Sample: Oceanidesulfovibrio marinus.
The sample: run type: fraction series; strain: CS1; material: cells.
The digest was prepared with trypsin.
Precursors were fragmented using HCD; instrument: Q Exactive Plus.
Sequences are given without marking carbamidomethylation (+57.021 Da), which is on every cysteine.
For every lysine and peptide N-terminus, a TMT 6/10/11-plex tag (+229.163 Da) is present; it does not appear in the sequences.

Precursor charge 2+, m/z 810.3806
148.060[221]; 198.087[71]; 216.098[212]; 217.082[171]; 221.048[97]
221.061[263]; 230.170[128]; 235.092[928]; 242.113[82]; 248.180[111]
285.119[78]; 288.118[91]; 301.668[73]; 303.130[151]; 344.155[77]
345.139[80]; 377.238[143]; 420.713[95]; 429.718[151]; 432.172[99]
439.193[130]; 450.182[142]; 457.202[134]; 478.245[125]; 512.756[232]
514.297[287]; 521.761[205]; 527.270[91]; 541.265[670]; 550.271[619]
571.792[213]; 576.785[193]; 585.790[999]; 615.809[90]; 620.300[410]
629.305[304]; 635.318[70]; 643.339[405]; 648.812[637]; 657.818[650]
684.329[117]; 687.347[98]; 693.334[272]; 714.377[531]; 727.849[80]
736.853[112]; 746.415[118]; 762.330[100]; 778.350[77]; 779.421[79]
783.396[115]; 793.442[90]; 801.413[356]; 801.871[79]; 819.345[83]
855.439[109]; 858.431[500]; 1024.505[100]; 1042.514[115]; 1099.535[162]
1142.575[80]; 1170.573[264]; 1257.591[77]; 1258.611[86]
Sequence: FHEASGPSGASGASE
Chance of being right: 0.99
Theoretical neutral mass: 1618.7426 Da
Precursor error: +2.5 ppm
Observed mass: 1618.747 Da
Residues whose order the peaks leave open: none
Explained peaks:
  148.060 y_1
  198.087 internal ASG-H2O
  216.098 internal ASG
  217.082 y_2-H2O
  230.170 whole tag
  235.092 y_2
  242.113 internal SGP
  288.118 y_3-H2O
  303.130 internal SGAS
  345.139 y_4-H2O
  377.238 b_1
  432.172 y_5-H2O
  450.182 y_5
  457.202 internal PSGASG
  478.245 b_7^2+
  512.756 b_8-H2O^2+
  514.297 b_2
  521.761 b_8^2+
  541.265 b_9-H2O^2+
  550.271 b_9^2+
  576.785 b_10-H2O^2+
  585.790 b_10^2+
  620.300 b_11-H2O^2+
  629.305 b_11^2+
  643.339 b_3
  648.812 b_12-H2O^2+
  657.818 b_12^2+
  684.329 b_13-H2O^2+
  693.334 b_13^2+
  714.377 b_4
  727.849 b_14-H2O^2+
  736.853 b_14^2+
  762.330 y_9
  783.396 b_5-H2O
  801.413 b_5
  801.871 precursor-NH3^2+
  819.345 y_10
  858.431 b_6
  1024.505 b_8-H2O
  1042.514 b_8
  1099.535 b_9
  1142.575 a_10
  1170.573 b_10